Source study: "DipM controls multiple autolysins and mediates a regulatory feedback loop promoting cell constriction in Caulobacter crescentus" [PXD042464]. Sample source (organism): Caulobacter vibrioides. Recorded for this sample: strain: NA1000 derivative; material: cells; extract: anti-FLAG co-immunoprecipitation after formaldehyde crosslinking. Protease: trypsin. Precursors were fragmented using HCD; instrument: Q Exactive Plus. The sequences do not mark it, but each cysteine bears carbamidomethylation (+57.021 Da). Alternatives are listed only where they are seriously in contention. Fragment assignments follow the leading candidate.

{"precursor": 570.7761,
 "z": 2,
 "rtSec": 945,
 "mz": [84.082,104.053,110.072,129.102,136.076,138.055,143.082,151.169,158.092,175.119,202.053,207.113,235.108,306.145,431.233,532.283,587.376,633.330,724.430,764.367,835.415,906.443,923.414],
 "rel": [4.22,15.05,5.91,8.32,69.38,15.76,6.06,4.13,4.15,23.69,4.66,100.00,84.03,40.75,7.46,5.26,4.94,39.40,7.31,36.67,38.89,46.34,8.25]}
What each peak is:
mz,ion
175.119,y1 +R
431.233,y4 +NAA
532.283,y5 +T
633.330,y6 +T
764.367,y7 +M
835.415,y8 +A
906.443,y9 +A
235.108,b2 +AY
306.145,b3 +A
158.092,y1-NH3
207.113,a2
143.082,AA internal
104.053,M immonium
136.076,Y immonium
Peptide call: AYAAMTTNAAR
Match probability: 99%
Other contenders: nothing close
Matched intensity: 89% | Backbone bonds with an ion: 7 of 10 | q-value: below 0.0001 | Organism: Caulobacter vibrioides | Stretches of unproven order: A1-Y2, N8-A10